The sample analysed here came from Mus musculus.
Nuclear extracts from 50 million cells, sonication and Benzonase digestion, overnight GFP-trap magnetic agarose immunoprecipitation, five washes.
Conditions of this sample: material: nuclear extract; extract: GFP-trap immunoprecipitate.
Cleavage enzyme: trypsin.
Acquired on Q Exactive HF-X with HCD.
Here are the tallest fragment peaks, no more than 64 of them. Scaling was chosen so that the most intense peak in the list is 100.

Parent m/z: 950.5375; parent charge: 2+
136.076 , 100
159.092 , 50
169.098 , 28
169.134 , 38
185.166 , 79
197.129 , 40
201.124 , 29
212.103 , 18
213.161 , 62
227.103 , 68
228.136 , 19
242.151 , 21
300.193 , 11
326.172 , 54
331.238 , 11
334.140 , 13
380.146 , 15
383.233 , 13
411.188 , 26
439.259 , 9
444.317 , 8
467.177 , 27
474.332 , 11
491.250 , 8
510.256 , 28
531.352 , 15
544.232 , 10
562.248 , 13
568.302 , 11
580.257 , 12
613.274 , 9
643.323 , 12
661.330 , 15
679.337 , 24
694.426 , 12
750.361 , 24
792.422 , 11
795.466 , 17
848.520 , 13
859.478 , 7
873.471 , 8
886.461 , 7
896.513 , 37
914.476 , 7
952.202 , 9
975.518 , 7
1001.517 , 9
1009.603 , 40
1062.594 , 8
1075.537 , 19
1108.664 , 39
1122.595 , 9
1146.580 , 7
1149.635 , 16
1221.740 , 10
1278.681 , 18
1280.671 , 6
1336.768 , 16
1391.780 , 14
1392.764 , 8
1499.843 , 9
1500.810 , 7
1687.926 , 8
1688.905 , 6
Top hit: VLSTYDIVITTYSLLAK (confident)
Theoretical neutral mass: 1899.0605 Da
Backbone bonds with an ion: 13 of 16
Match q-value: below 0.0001
Taxon: Mus musculus
Marked peaks: 331.238 [y3+]; 444.317 [y4+]; 531.352 [y5+]; 694.426 [y6+]; 795.466 [y7+]; 896.513 [y8+]; 1009.603 [y9+]; 1108.664 [y10+]; 1221.740 [y11+]; 1336.768 [y12+]; 1499.843 [y13+]; 1687.926 [y15+]; 213.161 [b2+]; 300.193 [b3+]; 679.337 [b6+]; 792.422 [b7+]; 201.124 [y2-NH3+]; 383.233 [b4-H2O+]; 661.330 [b6-H2O+]; 873.471 [b8-H2O+]; 185.166 [a2+]; 380.146 [int(TYD)]; 467.177 [int(STYD)]; 491.250 [int(YDIV)]; 136.076 [imm(Y)]